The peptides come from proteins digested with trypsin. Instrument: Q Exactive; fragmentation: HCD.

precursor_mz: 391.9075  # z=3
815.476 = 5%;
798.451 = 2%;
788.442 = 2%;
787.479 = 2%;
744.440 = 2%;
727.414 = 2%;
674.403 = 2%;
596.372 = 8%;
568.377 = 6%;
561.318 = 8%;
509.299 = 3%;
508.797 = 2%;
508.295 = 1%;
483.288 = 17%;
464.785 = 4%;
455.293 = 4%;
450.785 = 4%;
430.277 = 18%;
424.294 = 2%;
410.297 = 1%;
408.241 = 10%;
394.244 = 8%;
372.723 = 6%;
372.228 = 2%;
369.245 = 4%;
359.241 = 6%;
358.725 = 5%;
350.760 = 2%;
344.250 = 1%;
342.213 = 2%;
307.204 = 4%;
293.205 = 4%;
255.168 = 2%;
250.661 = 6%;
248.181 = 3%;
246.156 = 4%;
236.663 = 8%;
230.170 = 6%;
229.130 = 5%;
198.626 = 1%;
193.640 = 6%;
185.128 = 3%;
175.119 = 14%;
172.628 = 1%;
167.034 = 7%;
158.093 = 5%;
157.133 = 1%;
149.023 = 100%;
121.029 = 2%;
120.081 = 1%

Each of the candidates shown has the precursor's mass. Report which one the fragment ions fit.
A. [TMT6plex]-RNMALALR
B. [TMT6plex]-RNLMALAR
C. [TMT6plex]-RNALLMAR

The peptide is [TMT6plex]-RNLMALAR (B). Count of matched b and y ions: 9 for A, 15 for B and 7 for C.

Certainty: 99%
Marked peaks: 157.133 int(AL-CO), 158.093 y1-NH3, 175.119 y1, 185.128 int(AL), 193.640 b1++, 229.130 y2-NH3, 230.170 tag ion, 246.156 y2, 250.661 b2++, 307.204 b3++, 342.213 y3-NH3, 359.241 y3, 372.723 b4++, 408.241 b5++, 430.277 y4, 464.785 b6++, 483.288 b2-NH3, 561.318 y5, 596.372 b3-NH3, 674.403 y6, 727.414 b4-NH3, 744.440 b4, 787.479 a5, 788.442 y7, 798.451 b5-NH3, 815.476 b5